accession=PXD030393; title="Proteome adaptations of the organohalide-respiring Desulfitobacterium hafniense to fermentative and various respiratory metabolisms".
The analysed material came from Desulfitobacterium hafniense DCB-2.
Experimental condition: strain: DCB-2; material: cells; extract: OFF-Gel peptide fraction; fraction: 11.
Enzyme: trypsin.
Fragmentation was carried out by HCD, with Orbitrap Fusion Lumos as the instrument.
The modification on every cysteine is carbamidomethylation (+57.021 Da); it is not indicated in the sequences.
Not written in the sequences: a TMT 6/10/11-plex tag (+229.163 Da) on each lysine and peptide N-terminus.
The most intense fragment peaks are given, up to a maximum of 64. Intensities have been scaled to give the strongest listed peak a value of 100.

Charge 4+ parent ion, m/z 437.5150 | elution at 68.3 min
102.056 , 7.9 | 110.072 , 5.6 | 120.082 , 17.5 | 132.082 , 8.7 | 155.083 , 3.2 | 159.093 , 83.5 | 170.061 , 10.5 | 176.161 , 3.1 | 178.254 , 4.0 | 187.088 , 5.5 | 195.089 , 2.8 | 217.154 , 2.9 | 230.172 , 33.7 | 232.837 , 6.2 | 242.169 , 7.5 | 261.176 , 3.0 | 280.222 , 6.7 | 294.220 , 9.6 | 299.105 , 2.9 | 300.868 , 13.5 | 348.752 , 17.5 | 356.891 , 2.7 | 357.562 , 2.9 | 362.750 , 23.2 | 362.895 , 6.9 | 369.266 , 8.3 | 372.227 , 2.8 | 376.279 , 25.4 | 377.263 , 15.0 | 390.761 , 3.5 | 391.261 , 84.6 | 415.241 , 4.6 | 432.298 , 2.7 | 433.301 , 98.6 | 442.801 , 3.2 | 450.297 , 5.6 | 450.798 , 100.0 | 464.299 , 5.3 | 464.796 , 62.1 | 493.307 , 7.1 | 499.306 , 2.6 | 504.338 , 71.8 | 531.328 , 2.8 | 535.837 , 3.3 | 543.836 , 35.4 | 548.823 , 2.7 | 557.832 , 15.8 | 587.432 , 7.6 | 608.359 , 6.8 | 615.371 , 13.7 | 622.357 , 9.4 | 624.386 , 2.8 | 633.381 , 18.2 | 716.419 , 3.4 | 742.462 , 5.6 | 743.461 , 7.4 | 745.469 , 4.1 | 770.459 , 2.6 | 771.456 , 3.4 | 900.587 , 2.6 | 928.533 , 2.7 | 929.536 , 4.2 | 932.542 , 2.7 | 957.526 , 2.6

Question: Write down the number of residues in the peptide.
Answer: A total of 9 residues.

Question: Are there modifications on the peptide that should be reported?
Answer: No, none to report.

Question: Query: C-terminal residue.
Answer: That is lysine (K).

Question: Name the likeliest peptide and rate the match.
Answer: KHGFWEAGK (prob. 0.99)

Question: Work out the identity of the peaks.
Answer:
- immonium E, 102.056
- immonium H, 110.072
- immonium F, 120.082
- immonium W, 159.093
- internal HG, 195.089
- y2++, 217.154
- intact tag, 230.172
- b2+++, 242.169
- b3+++, 261.176
- b1++, 294.220
- b2++, 362.750
- b5+++, 372.227
- y1, 376.279
- b3++, 391.261
- b6+++, 415.241
- y2, 433.301
- b4++, 464.796
- y3, 504.338
- b5++, 557.832
- b1, 587.432
- y4-H2O, 615.371
- b6++, 622.357
- y4, 633.381

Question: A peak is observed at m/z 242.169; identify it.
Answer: m/z 242.169 represents b2+++, namely the first 2 residues (KH), charge 3+.

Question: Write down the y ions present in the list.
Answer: y1, y2, y3 and y4.

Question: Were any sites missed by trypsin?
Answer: Missed after K1; count 1.